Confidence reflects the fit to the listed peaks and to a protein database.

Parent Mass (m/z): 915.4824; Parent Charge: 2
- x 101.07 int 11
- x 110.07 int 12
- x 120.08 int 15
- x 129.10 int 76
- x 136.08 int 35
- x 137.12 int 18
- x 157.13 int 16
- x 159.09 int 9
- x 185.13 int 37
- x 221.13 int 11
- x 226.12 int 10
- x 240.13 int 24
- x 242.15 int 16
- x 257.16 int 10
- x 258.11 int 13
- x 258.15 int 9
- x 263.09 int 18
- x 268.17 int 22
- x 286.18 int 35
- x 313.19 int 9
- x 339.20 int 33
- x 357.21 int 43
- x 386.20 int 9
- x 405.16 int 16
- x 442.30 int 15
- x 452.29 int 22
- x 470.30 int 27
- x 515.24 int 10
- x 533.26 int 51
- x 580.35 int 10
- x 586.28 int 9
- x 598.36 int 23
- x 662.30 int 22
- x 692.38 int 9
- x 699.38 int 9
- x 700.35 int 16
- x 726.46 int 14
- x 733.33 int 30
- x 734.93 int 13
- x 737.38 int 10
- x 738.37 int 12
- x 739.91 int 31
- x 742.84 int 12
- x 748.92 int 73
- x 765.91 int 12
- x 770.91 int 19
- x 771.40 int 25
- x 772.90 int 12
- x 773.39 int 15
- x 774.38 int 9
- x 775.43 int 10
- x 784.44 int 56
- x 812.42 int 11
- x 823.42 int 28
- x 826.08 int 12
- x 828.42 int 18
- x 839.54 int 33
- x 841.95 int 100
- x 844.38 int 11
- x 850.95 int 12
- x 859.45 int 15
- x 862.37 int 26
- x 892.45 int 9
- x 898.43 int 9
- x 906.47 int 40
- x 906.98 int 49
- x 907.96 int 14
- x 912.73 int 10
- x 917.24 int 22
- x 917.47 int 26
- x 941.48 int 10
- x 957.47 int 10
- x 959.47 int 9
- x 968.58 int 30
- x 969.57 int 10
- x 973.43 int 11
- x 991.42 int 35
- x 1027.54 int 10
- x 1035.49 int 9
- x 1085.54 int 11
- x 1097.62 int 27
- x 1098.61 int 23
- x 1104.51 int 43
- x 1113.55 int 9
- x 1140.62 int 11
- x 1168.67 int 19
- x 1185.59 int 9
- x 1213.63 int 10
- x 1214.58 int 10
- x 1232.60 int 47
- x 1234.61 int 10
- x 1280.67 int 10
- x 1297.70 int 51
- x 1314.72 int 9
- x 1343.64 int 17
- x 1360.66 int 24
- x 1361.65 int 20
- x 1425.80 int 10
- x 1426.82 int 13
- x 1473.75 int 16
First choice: LATALQKLEEAEKAADE - very strong
Mods: none | Elemental formula: C78H132N20O30 | Matched intensity: 66% | Precursor neutral mass: 1828.950 Da | Residues the ladder does not order: L1-A2
Matched peaks: 101.07: Q immonium, 157.13: a_2, 185.13: b_2, 240.13: int(EK-H2O), 242.15: int(LQ), 257.16: int(QK), 258.11: int(AAD), 258.15: int(EK), 263.09: y_2, 268.17: b_3-H2O, 286.18: b_3, 313.19: int(ALQ), 339.20: b_4-H2O, 357.21: b_4, 386.20: int(KAAD), 405.16: y_4, 442.30: a_5, 452.29: b_5-H2O, 470.30: b_5, 515.24: y_5-H2O, 533.26: y_5, 580.35: b_6-H2O, 598.36: b_6, 662.30: y_6, 726.46: b_7, 733.33: y_7, 737.38: y_13++, 739.91: b_14-H2O++, 748.92: b_14++, 772.90: y_14++, 775.43: b_15-H2O++, 784.44: b_15++, 823.42: y_15++, 839.54: b_8, 841.95: b_16++, 844.38: y_8-H2O, 862.37: y_8, 906.47: parent-H2O++, 906.98: parent-NH3++, 968.58: b_9, 991.42: y_9, 1097.62: b_10, 1104.51: y_10, 1168.67: b_11, 1214.58: y_11-H2O, 1232.60: y_11, 1280.67: b_12-NH3, 1297.70: b_12, 1343.64: y_12-NH3, 1360.66: y_12, 1425.80: b_13, 1473.75: y_13

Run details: The specimen is from Homo sapiens. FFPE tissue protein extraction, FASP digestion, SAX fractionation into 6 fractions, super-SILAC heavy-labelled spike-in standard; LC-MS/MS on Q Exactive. Sample conditions: material: prostate tissue, FFPE radical prostatectomy; extract: whole cell protein extract, FASP digest; method: super-SILAC spike-in, SAX fractionation, Q Exactive. Peptide fragmentation: HCD.